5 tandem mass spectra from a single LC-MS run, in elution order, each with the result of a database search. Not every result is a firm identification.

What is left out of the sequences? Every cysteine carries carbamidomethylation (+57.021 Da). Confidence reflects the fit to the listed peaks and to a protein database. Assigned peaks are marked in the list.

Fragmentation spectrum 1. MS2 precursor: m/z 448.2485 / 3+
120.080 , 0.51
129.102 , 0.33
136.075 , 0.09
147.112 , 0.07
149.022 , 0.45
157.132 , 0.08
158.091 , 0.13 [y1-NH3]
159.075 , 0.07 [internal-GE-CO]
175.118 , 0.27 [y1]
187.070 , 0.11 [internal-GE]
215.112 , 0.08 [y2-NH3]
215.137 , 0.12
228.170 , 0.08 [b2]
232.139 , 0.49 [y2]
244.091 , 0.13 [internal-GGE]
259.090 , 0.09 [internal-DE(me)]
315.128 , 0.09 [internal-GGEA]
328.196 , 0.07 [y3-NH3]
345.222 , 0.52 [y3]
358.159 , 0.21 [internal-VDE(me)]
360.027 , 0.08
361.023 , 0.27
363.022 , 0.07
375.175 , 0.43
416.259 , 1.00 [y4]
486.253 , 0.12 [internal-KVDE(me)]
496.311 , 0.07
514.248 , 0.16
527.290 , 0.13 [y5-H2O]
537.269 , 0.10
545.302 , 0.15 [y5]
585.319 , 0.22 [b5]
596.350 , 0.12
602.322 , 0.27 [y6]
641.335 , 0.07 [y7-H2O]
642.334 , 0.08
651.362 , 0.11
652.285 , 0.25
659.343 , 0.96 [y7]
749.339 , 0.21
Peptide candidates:
1. VKVDE(me)VGGEALGR | favoured
2. VKVD(me)EVGGEALGR | outside chance
Same sequence; the site is what is uncertain.

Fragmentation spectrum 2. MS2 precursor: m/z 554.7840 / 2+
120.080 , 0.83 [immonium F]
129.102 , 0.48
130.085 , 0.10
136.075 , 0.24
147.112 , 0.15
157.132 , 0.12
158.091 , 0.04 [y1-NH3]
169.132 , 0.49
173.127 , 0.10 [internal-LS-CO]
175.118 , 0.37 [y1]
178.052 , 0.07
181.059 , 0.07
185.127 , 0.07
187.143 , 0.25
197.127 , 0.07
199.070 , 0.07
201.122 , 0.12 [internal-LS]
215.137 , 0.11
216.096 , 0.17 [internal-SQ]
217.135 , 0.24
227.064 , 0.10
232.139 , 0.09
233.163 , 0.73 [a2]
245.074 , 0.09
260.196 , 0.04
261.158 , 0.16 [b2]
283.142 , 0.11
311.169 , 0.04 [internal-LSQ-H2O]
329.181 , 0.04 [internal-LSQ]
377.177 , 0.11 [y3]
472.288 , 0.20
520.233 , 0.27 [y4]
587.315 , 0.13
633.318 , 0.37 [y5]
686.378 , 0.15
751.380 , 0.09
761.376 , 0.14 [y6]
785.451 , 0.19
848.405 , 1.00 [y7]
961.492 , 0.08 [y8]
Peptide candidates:
1. FLSQIE(me)SDR | probable
Bond coverage: 7 of 8
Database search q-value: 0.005

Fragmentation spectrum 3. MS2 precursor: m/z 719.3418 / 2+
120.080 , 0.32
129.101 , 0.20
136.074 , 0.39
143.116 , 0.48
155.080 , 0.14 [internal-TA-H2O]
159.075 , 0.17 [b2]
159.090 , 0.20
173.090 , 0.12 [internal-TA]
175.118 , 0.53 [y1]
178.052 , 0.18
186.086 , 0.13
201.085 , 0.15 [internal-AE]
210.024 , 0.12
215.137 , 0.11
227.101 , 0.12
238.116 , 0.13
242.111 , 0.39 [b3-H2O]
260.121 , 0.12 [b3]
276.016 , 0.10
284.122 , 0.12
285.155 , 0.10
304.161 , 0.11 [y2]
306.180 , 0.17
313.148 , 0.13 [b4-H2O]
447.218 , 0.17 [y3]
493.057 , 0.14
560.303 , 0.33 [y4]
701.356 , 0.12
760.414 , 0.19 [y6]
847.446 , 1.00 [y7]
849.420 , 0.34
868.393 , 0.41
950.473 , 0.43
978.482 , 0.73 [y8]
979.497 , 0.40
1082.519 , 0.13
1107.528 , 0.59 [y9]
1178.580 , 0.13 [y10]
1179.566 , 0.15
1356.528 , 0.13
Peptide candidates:
1. TGTAEMSSILE(me)ER | probable
2. TGTAEMSSILEE(me)R | outside chance
Same sequence; the site is what is uncertain.
Bond coverage: 10 of 12
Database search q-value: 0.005

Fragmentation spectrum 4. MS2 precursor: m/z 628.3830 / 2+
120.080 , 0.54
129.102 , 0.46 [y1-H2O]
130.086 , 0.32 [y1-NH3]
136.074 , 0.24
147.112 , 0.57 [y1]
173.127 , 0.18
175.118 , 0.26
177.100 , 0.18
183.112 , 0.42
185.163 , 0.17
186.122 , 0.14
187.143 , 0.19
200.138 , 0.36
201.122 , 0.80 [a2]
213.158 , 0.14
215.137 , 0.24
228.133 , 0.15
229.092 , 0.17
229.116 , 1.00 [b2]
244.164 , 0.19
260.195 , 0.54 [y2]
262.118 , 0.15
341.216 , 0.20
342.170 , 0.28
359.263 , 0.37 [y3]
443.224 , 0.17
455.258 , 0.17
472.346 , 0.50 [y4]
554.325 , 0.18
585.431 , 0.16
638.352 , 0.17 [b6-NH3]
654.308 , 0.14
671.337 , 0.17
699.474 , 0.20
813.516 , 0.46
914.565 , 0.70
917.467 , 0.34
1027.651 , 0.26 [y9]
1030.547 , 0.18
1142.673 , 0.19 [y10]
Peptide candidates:
1. LDAQVKELVLK | probable
Bond coverage: 6 of 10

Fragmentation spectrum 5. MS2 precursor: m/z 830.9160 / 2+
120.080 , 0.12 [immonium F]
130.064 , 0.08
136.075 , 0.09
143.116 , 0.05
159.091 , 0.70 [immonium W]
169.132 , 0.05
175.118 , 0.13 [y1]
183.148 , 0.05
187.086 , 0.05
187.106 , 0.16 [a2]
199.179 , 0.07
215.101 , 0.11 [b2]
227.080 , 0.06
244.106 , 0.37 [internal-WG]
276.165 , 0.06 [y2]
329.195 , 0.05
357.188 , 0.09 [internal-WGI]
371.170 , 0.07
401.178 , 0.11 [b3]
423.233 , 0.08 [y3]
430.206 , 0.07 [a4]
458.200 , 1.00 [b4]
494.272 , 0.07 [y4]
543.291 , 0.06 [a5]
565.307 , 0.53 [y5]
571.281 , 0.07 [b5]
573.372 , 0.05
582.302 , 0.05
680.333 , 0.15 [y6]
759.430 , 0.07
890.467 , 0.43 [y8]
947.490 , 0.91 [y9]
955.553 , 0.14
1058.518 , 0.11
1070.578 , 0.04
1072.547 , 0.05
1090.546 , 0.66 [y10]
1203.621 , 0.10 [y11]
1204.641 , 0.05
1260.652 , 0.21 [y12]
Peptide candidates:
1. DVWGIE(me)GPIDAAFTR | probable
Bond coverage: 12 of 14
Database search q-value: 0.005

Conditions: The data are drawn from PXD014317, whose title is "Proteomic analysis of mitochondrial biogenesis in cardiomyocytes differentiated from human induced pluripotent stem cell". Organisms in this study: Homo sapiens and Mus musculus. The protease here was trypsin. Instrument = Q Exactive.